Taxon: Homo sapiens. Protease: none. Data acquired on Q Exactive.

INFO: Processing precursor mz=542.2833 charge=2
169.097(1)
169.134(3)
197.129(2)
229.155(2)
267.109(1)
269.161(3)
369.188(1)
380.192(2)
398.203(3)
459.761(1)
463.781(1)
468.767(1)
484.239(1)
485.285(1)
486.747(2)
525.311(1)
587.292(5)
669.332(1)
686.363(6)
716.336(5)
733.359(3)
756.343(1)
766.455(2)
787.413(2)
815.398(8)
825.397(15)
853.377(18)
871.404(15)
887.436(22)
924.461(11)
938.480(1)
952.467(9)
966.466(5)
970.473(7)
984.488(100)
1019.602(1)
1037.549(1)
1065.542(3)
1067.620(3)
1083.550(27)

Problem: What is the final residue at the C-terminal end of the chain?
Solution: Leucine or isoleucine, i.e. L/I.

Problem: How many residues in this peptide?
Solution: Its length is 9 residues.

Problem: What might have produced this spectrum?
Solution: VPAFRDEHL - high, 99%

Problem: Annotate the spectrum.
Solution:
- y2 +HL, 269.161
- y3 +E, 398.203
- y5 +RD, 669.332
- y7 +AF, 887.436
- y8 +P, 984.488
- b2 +VP, 197.129
- b6, 686.363
- b7 +E, 815.398
- b8 +H, 952.467
- y3-H2O, 380.192
- y8-NH3^2, 484.239
- a2, 169.134
- a7, 787.413
- int PA, 169.097
- int EH, 267.109
- int PAFRD, 587.292
- int PAFRDE, 716.336

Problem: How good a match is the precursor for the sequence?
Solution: Error in ppm: +1.1 (calculated m/z 542.2827).

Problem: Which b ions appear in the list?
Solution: b2, b6, b7 and b8.

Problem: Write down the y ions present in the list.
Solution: y2, y3, y5, y7 and y8.